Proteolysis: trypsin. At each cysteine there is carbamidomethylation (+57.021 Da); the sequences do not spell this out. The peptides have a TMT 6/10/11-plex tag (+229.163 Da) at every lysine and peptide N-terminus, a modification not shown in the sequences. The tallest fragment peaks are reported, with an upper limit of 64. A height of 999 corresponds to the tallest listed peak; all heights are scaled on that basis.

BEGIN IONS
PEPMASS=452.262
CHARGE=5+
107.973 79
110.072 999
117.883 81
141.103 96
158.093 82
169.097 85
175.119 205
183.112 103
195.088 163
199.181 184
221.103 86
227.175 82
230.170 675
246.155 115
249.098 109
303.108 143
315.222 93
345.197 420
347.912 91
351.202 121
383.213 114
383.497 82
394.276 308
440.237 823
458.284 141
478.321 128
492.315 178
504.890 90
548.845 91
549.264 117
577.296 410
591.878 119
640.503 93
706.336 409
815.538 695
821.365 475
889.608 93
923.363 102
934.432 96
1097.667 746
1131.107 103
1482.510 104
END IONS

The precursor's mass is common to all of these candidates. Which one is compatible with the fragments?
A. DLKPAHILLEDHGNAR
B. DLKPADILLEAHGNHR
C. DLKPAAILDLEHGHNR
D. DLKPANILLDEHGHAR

Which one? D, DLKPANILLDEHGHAR.

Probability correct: 99%
Ions assigned: 175.119 = y1, 246.155 = y2, 383.213 = y3, 440.237 = y4, 577.296 = y5, 706.336 = y6, 821.365 = y7, 934.432 = y8, 345.197 = b1, 458.284 = b2, 815.538 = b3, 492.315 = b5^2+, 1097.667 = b6, 158.093 = y1-NH3, 141.103 = PA-CO internal, 169.097 = PA internal, 195.088 = HG internal, 199.181 = IL-CO internal, 227.175 = IL internal, 110.072 = immonium H, 230.170 = whole tag